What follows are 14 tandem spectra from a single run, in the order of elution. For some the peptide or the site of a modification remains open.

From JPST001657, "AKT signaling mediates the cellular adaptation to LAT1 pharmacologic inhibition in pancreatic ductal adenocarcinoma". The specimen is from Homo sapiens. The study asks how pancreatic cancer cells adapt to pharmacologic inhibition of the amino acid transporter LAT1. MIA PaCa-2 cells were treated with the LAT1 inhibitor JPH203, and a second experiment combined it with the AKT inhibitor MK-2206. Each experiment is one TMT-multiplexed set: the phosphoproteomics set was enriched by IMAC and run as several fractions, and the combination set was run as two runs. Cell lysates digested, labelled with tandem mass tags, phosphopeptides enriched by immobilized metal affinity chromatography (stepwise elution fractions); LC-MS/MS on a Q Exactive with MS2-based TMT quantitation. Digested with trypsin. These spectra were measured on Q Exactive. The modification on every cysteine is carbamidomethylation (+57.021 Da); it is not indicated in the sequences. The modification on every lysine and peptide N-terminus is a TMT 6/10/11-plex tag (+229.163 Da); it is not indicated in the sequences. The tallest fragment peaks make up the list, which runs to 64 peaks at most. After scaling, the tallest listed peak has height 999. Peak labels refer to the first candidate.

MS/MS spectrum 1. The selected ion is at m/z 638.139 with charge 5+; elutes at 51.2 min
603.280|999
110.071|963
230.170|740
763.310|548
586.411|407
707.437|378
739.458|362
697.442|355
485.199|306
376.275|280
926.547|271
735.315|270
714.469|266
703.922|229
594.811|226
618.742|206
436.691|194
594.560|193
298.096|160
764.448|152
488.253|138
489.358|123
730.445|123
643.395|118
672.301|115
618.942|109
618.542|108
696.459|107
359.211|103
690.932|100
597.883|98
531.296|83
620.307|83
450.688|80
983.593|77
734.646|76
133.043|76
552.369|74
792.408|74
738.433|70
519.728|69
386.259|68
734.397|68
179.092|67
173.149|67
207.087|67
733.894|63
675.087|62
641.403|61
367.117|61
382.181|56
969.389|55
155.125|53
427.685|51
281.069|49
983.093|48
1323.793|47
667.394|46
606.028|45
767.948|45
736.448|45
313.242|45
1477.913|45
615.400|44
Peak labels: H immonium = 110.071 | C(cam) immonium = 133.043 | tag ion = 230.170 | int(CH) = 298.096 | b1 = 359.211 | y1 = 376.275 | b5^2 = 450.688 | b6-H3PO4^2 = 485.199 | b2 = 488.253 | y2 = 489.358 | int(KPP) = 552.369 | y3 = 586.411 | b3 = 603.280 | parent-H3PO4^5 = 618.542 | parent-H3PO4^5+i = 618.742 | parent-H3PO4^5+2i = 618.942 | y11^3 = 641.403 | int(PTSK) = 643.395 | int(PKPD) = 667.394 | y12^3 = 675.087 | y8^2 = 690.932 | y4-H2O = 696.459 | y4-NH3 = 697.442 | y13^3 = 707.437 | y4 = 714.469 | a4 = 735.315 | y9^2 = 739.458 | b4 = 763.310 | int(PPKPD) = 764.448 | y6 = 926.547 | b6-H3PO4 = 969.389 | y9 = 1477.913
Plausible peptides:
  EEDCHS[Phospho]PTSKPPKPDQPLK [0.98]

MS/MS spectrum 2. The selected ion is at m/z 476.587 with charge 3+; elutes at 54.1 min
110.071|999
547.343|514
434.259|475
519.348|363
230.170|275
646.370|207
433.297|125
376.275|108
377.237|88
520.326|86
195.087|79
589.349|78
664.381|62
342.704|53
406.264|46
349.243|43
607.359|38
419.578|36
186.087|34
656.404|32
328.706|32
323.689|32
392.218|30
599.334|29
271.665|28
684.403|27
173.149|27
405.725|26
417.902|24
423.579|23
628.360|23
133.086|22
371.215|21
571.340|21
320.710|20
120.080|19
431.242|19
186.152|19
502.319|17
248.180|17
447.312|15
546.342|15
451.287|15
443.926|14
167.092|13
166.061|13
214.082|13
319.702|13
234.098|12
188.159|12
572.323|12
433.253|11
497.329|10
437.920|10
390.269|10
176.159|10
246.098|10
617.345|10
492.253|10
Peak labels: H immonium = 110.071 | F immonium = 120.080 | int(HG-CO) = 167.092 | int(HG) = 195.087 | tag ion = 230.170 | y5-H3PO4^2 = 323.689 | b4^2 = 342.704 | a1 = 349.243 | b5^2 = 371.215 | y1 = 376.275 | b1 = 377.237 | y6-H3PO4^2 = 392.218 | b6-H3PO4^2 = 405.725 | a2 = 406.264 | y2 = 433.297 | b2 = 434.259 | parent-H3PO4^3 = 443.926 | y3-H2O = 502.319 | a3 = 519.348 | y3 = 520.326 | b3 = 547.343 | y4-H3PO4 = 589.349 | y5-H3PO4 = 646.370 | a4 = 656.404 | b4 = 684.403
Plausible peptides:
  FGLHGS[Phospho]SGK [0.98]

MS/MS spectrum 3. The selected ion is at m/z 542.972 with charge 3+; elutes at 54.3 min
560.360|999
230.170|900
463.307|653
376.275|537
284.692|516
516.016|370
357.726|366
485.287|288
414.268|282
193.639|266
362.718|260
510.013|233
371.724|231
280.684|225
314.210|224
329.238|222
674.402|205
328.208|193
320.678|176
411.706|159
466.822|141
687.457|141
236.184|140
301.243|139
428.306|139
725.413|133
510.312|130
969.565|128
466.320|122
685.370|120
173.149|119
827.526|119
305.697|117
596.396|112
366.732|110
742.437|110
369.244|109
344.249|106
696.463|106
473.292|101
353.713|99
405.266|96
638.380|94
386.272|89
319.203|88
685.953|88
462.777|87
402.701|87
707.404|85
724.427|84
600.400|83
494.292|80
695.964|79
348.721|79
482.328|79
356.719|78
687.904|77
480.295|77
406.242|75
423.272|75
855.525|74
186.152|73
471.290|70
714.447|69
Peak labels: b1^2 = 193.639 | tag ion = 230.170 | y3^2 = 280.684 | b3-H3PO4^2 = 284.692 | b4-H3PO4^2 = 328.208 | b5-H3PO4^2 = 371.724 | y1 = 376.275 | b1 = 386.272 | b5-H2O^2 = 411.706 | y2 = 463.307 | b2-NH3 = 482.328 | b7-H3PO4^2 = 485.287 | parent-H3PO4^3 = 510.312 | y3 = 560.360 | y4 = 674.402 | b5-H3PO4 = 742.437 | b6-H3PO4 = 855.525 | b7-H3PO4 = 969.565
Plausible peptides:
  RLS[Phospho]SSLNPSK [0.90]
  RLSS[Phospho]SLNPSK [0.05]

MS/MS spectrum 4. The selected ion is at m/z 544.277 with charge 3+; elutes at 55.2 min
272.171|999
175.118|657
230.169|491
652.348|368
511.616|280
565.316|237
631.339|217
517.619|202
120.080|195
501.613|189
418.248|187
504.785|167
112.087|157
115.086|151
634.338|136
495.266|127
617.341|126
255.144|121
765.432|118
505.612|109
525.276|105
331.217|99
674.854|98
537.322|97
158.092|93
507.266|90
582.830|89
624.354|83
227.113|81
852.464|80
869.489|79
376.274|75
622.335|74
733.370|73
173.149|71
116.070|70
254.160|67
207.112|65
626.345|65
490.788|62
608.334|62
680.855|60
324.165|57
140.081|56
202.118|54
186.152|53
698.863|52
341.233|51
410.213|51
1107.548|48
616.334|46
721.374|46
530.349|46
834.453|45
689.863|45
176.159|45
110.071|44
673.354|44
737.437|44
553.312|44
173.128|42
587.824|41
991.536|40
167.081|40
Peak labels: R-NH3 immonium = 112.087 | F immonium = 120.080 | y1-NH3 = 158.092 | y1 = 175.118 | tag ion = 230.169 | y2-H2O = 254.160 | y2-NH3 = 255.144 | y2 = 272.171 | b1 = 331.217 | b2 = 418.248 | b7^2 = 504.785 | parent-H3PO4^3 = 511.616 | y5-H3PO4 = 525.276 | a3 = 537.322 | b8^2 = 553.312 | b3 = 565.316 | b9-H2O^2 = 587.824 | a4 = 624.354 | b10-H3PO4^2 = 631.339 | b4-H2O = 634.338 | b4 = 652.348 | a5 = 737.437 | b5 = 765.432 | b6-H2O = 834.453 | b6 = 852.464 | b7-NH3 = 991.536
Plausible peptides:
  TSFSLSRPSS[Phospho]PR [0.90]
  TSFSLSRPS[Phospho]SPR [0.10]

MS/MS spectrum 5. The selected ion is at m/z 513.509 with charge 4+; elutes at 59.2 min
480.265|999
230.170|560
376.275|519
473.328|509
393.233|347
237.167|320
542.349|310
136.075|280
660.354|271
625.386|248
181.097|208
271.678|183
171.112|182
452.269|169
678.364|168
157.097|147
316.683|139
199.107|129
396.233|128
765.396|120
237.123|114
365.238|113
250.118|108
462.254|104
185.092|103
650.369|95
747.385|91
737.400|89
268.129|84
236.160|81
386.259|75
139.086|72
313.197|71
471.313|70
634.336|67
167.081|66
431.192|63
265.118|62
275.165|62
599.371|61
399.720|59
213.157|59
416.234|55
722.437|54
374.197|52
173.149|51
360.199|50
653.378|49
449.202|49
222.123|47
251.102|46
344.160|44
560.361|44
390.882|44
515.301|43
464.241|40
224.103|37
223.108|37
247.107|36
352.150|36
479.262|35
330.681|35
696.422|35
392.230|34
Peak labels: Y immonium = 136.075 | int(SP-CO) = 157.097 | int(SP-H2O) = 167.081 | int(PT-CO) = 171.112 | int(PT-H2O) = 181.097 | int(SP) = 185.092 | int(PT) = 199.107 | int(YS-CO) = 223.108 | tag ion = 230.170 | int(TY-CO) = 237.123 | y2^2 = 237.167 | int(TY-H2O) = 247.107 | int(YS) = 251.102 | int(TY) = 265.118 | y3-H3PO4^2 = 271.678 | int(TYS) = 352.150 | a1 = 365.238 | y1 = 376.275 | b1 = 393.233 | int(SPTY) = 449.202 | a2 = 452.269 | b2-H2O = 462.254 | y2 = 473.328 | b2 = 480.265 | y3-H3PO4 = 542.349 | a4 = 650.369 | b4-H2O = 660.354 | b4 = 678.364 | a5 = 737.400 | b5-H2O = 747.385 | b5 = 765.396
Plausible peptides:
  YSPTSPTYSPTS[Phospho]PK [0.55]
  YSPTSPTYS[Phospho]PTSPK [0.25]
  YSPTS[Phospho]PTYSPTSPK [0.05]
  YSPTSPT[Phospho]YSPTSPK [0.05]

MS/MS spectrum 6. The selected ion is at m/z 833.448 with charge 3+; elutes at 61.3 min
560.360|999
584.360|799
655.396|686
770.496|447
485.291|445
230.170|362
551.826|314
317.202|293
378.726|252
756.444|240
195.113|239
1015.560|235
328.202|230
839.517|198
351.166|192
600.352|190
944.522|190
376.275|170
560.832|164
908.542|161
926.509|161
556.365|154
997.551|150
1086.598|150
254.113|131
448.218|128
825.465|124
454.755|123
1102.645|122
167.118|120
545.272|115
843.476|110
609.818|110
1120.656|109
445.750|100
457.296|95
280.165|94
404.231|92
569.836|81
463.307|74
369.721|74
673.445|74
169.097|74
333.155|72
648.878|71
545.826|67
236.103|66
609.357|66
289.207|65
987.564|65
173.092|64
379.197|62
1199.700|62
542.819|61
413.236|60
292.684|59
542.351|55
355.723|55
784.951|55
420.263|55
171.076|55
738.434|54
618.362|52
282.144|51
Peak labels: int(PP-CO) = 167.118 | int(PA) = 169.097 | int(AT) = 173.092 | int(PP) = 195.113 | tag ion = 230.170 | int(PPS) = 282.144 | a1 = 289.207 | b1 = 317.202 | y1 = 376.275 | int(PPPS) = 379.197 | y6-H3PO4^2 = 420.263 | a3 = 457.296 | y2 = 463.307 | b3 = 485.291 | y3-H2O = 542.351 | a4 = 556.365 | y3 = 560.360 | y9-H3PO4^2 = 560.832 | b4 = 584.360 | y10-H3PO4^2 = 609.357 | y9^2 = 609.818 | b5 = 655.396 | y4 = 673.445 | b6-H2O = 738.434 | b6 = 756.444 | y5 = 770.496 | b7-H2O = 825.465 | y6-H3PO4 = 839.517 | b7 = 843.476 | b8-H2O = 926.509 | b8 = 944.522 | a9 = 987.564 | b9-H2O = 997.551 | b9 = 1015.560 | b10 = 1086.598 | y9-H3PO4 = 1120.656
Plausible peptides:
  SPAVATSTAAPPPPSS[Phospho]PLPSK [0.98]

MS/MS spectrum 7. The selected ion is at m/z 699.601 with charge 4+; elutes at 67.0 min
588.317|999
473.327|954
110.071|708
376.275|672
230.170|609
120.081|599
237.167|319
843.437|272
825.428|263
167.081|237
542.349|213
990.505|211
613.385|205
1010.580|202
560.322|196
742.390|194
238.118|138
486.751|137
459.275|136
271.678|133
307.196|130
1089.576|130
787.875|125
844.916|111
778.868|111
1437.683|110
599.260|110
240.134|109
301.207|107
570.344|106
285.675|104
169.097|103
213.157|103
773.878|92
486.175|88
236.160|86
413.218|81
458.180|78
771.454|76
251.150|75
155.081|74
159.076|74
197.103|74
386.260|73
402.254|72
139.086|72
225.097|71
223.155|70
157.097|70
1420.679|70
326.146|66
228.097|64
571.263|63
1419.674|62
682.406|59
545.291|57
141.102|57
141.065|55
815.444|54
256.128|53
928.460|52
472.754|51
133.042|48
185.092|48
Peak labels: H immonium = 110.071 | F immonium = 120.081 | C(cam) immonium = 133.042 | int(TG-H2O) = 141.065 | int(PA-CO) = 141.102 | int(PG) = 155.081 | int(TG) = 159.076 | int(PA) = 169.097 | int(SH-CO) = 197.103 | int(HL-CO) = 223.155 | int(SH) = 225.097 | tag ion = 230.170 | y2^2 = 237.167 | int(PGT-H2O) = 238.118 | int(PAA) = 240.134 | int(HL) = 251.150 | int(PGT) = 256.128 | y3-H3PO4^2 = 271.678 | b1 = 301.207 | y4-H3PO4^2 = 307.196 | int(TSH) = 326.146 | y1 = 376.275 | b2 = 402.254 | b3 = 459.275 | y2 = 473.327 | int(CTSH) = 486.175 | y3-H3PO4 = 542.349 | a4 = 560.322 | b4 = 588.317 | y4-H3PO4 = 613.385 | b6 = 742.390 | y6-H3PO4 = 771.454 | b13-H2O^2 = 778.868 | b13^2 = 787.875 | a7 = 815.444 | b7-H2O = 825.428 | b7 = 843.437 | b16^2 = 928.460 | b8 = 990.505 | y9-H3PO4 = 1010.580 | b9 = 1089.576 | b12-H2O = 1419.674 | b12-H2O+i = 1420.679 | b12 = 1437.683
Plausible peptides:
  ATGEPGTFVCTSHLPAAASAS[Phospho]PK [0.99]

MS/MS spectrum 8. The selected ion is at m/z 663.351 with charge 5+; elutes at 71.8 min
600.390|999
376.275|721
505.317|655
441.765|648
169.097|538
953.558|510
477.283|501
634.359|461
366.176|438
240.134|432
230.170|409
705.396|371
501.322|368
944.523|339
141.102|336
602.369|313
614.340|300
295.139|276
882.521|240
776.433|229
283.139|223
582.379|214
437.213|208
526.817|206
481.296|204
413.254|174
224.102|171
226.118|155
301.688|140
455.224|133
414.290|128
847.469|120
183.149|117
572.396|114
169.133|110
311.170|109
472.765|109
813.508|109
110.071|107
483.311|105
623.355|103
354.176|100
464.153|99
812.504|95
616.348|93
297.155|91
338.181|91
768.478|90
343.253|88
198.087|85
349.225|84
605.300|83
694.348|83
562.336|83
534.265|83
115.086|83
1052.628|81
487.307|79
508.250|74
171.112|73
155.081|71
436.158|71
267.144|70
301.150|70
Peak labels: int(PA-CO) = 141.102 | int(PG) = 155.081 | int(PA) = 169.097 | int(AV) = 171.112 | int(PAG) = 226.118 | tag ion = 230.170 | int(AAP) = 240.134 | int(PAGG) = 283.139 | int(AAPG) = 297.155 | int(AAPA) = 311.170 | b1 = 343.253 | int(PAGGA) = 354.176 | y1 = 376.275 | b2 = 414.290 | int(PAAGSA) = 455.224 | y7^2 = 472.765 | b3-H2O = 483.311 | y2-H2O = 487.307 | b3 = 501.322 | y2 = 505.317 | a4 = 572.396 | b4-H2O = 582.379 | b4 = 600.390 | y3-H2O = 616.348 | y3 = 634.359 | y4 = 705.396 | b6 = 768.478 | y5 = 776.433 | y6 = 847.469 | b8 = 882.521 | y7 = 944.523 | b9 = 953.558 | b10 = 1052.628
Plausible peptides:
  LASVPAGGAVAVS[Phospho]AAPGSAAPAAGSAPAAAEEK [0.50]
  LASVPAGGAVAVSAAPGS[Phospho]AAPAAGSAPAAAEEK [0.20]
  LASVPAGGAVAVSAAPGSAAPAAGS[Phospho]APAAAEEK [0.20]

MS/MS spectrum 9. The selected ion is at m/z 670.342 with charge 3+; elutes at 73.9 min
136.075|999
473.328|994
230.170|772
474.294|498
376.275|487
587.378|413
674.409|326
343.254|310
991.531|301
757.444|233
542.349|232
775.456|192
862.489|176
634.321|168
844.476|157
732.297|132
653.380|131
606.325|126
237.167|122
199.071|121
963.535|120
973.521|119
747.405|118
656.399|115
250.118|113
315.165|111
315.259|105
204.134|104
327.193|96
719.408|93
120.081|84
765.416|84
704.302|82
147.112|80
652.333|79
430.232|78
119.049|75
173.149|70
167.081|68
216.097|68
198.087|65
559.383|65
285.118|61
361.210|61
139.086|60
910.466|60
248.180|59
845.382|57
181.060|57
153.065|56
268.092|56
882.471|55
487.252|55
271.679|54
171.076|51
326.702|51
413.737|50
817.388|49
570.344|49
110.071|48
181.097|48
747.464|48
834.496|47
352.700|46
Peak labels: Y immonium = 136.075 | int(SQ-H2O) = 198.087 | int(SQ) = 216.097 | tag ion = 230.170 | y2^2 = 237.167 | y3-H3PO4^2 = 271.679 | a1 = 315.259 | b1 = 343.254 | y1 = 376.275 | y2 = 473.328 | b2 = 474.294 | y3-H3PO4 = 542.349 | a3 = 559.383 | b3 = 587.378 | b4-H2O = 656.399 | b4 = 674.409 | a5 = 747.464 | b5-H2O = 757.444 | b5 = 775.456 | a6 = 834.496 | b6-H2O = 844.476 | b6 = 862.489 | a7 = 963.535 | b7-H2O = 973.521 | b7 = 991.531
Plausible peptides:
  LMLSTSEYSQS[Phospho]PK [0.98]

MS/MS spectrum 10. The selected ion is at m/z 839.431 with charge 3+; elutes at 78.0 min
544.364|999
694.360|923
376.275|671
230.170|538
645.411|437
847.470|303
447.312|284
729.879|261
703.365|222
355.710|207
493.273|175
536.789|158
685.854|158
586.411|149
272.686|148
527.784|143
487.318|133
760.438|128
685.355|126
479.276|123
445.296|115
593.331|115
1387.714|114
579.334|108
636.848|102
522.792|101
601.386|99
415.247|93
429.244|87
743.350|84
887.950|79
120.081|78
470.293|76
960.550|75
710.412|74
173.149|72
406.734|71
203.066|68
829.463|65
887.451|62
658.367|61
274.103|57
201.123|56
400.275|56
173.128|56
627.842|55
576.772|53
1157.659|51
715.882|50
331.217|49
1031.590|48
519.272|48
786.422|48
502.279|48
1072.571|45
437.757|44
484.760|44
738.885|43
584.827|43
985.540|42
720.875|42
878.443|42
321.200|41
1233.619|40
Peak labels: F immonium = 120.081 | int(SL-CO) = 173.128 | int(SL) = 201.123 | int(SD) = 203.066 | tag ion = 230.170 | y3^2 = 272.686 | int(SDA) = 274.103 | b4^2 = 321.200 | b1 = 331.217 | b5-H3PO4^2 = 355.710 | y1 = 376.275 | b6-H3PO4^2 = 429.244 | y2 = 447.312 | b2-NH3 = 470.293 | b2 = 487.318 | b7-H3PO4^2 = 493.273 | b8-H3PO4^2 = 536.789 | y3 = 544.364 | b8-H2O^2 = 576.772 | b9-H3PO4^2 = 593.331 | b10-H3PO4^2 = 636.848 | y4 = 645.411 | b11-H3PO4^2 = 694.360 | b5-H3PO4 = 710.412 | b12-H3PO4^2 = 729.879 | b11^2 = 743.350 | y5 = 760.438 | b13-H3PO4^2 = 786.422 | y6-H2O = 829.463 | y6 = 847.470 | b15-H3PO4^2 = 887.451 | b15-H3PO4^2+i = 887.950 | y7 = 960.550 | b7-H3PO4 = 985.540 | y8 = 1031.590 | b8-H3PO4 = 1072.571 | b11-H3PO4 = 1387.714
Plausible peptides:
  TRPGS[Phospho]FQSLSDALSDTPAK [0.99]

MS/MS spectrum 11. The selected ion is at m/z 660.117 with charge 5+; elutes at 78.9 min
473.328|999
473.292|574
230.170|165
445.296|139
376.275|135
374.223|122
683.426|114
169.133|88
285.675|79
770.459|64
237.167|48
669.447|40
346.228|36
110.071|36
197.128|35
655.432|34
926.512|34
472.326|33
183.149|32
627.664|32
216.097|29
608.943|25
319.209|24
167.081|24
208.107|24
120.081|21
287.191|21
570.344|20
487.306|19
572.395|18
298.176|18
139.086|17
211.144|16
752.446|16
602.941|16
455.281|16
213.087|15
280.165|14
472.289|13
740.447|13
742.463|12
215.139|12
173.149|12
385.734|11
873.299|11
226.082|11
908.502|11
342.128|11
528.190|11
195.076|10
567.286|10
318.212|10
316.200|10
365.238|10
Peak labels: no ion series assigned
Plausible peptides: no peptide assigned

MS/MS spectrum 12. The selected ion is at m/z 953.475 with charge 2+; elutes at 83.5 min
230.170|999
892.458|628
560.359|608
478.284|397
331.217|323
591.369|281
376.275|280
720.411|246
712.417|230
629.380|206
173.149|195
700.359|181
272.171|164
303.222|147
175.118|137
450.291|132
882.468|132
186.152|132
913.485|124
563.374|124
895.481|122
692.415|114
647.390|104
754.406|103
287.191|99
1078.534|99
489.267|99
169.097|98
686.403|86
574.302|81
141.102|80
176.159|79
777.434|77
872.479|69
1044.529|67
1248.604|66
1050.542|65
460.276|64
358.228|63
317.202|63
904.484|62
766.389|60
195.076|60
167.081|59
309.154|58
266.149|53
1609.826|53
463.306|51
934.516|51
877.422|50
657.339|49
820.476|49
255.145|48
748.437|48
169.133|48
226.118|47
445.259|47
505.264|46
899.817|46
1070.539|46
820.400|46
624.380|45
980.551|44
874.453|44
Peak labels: tag ion = 230.170 | a1 = 303.222 | b1 = 331.217 | y1 = 376.275 | a2 = 450.291 | b2-H2O = 460.276 | y2 = 463.306 | b2 = 478.284 | y3 = 560.359 | a3 = 563.374 | b3 = 591.369 | y4-H3PO4 = 629.380 | a4 = 692.415 | b4 = 720.411 | b5 = 777.434 | b6-H2O = 874.453 | b6 = 892.458 | parent-H3PO4^2 = 904.484 | a7 = 1050.542 | b7 = 1078.534 | b9-H3PO4 = 1248.604
Plausible peptides:
  TFLEGDWTS[Phospho]PSK [0.55]
  TFLEGDWT[Phospho]SPSK [0.45]

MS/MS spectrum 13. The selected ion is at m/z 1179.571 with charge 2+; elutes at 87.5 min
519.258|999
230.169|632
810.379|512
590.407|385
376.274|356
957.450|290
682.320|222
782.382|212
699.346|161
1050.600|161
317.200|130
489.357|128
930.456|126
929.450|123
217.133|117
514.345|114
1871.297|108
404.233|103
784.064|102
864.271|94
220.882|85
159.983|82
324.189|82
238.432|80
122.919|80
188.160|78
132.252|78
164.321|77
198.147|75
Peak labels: tag ion = 230.169 | b1 = 317.200 | y1 = 376.274 | b2 = 404.233 | y2 = 489.357 | b3 = 519.258 | y3 = 590.407 | b4 = 682.320 | a5 = 782.382 | b5 = 810.379 | a6 = 929.450 | a6+i = 930.456 | b6 = 957.450 | y7 = 1050.600
Plausible peptides:
  SSDYQFPSS[Phospho]PFTDTLK [0.80]
  SSDYQFPS[Phospho]SPFTDTLK [0.20]

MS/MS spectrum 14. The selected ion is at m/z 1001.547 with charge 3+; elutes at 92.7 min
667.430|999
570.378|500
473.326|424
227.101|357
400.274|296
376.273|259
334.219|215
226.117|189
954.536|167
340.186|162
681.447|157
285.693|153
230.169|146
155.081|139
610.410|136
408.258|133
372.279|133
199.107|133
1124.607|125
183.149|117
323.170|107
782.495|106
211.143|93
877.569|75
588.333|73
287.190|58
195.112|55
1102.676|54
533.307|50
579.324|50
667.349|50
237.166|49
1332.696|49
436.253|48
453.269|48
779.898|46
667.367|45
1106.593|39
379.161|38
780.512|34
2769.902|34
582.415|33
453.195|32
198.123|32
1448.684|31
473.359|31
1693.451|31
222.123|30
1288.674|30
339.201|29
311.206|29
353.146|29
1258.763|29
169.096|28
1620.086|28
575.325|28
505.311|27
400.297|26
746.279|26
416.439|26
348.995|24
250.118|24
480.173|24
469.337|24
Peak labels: int(PG) = 155.081 | int(AP) = 169.096 | int(IP-CO) = 183.149 | int(PP) = 195.112 | int(PE-CO) = 199.107 | int(IP) = 211.143 | int(PGA) = 226.117 | int(PE) = 227.101 | tag ion = 230.169 | y2^2 = 237.166 | y3^2 = 285.693 | b1 = 287.190 | int(PGAP) = 323.170 | y4^2 = 334.219 | int(LPGA) = 339.201 | int(PEL) = 340.186 | a2 = 372.279 | y1 = 376.273 | b2 = 400.274 | int(PGAPL) = 436.253 | int(PEPE) = 453.195 | int(PELL) = 453.269 | y2 = 473.326 | int(PGAPLP) = 533.307 | y3 = 570.378 | a4 = 582.415 | b4 = 610.410 | y4 = 667.430 | b5 = 681.447 | y5 = 780.512 | b6 = 782.495 | y6 = 877.569 | b8 = 954.536 | y9 = 1102.676 | b10-H3PO4 = 1124.607 | b12 = 1448.684
Plausible peptides:
  GIPLATGDTS[Phospho]PEPELLPGAPLPPPK [0.80]
  GIPLATGDT[Phospho]SPEPELLPGAPLPPPK [0.15]